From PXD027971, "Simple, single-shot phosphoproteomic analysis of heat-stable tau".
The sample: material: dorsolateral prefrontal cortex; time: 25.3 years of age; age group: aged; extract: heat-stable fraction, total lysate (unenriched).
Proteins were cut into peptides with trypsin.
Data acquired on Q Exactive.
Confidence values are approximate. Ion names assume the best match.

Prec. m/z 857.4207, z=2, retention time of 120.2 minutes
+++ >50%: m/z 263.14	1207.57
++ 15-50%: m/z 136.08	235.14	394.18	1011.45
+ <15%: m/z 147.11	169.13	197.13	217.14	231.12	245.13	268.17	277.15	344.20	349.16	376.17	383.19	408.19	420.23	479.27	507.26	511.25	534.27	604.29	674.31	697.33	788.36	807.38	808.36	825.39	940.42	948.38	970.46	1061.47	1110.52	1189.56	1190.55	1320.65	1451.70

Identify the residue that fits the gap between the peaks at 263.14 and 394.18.
The peaks are 131.04 apart, matching methionine (M) with residue mass 131.04.

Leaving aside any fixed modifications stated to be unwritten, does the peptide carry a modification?
Yes, modified as follows: carbamidomethylation on C12.

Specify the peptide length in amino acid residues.
It contains 14 residues.

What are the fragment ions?
136.08,Y immonium
147.11,y1
169.13,int(PV-CO)
197.13,int(PV)
231.12,int(VM)
235.14,a2
245.13,b2-H2O
263.14,b2
268.17,int(PVA)
344.20,int(VML)
376.17,b3-H2O
383.19,int(PVAD)
394.18,b3
420.23,y3
479.27,a4
507.26,b4
511.25,int(PVADQ)
534.27,y4
604.29,y10(2+)
674.31,int(PVADQY)
697.33,y5
808.36,y6-NH3
825.39,y6
940.42,y7
1011.45,y8
1110.52,y9
1189.56,y10-H2O
1190.55,y10-NH3
1207.57,y10
1320.65,y11
1451.70,y12

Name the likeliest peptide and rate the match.
YVMLPVADQYNC[Carbamidomethyl]IK
Posterior probability: 99%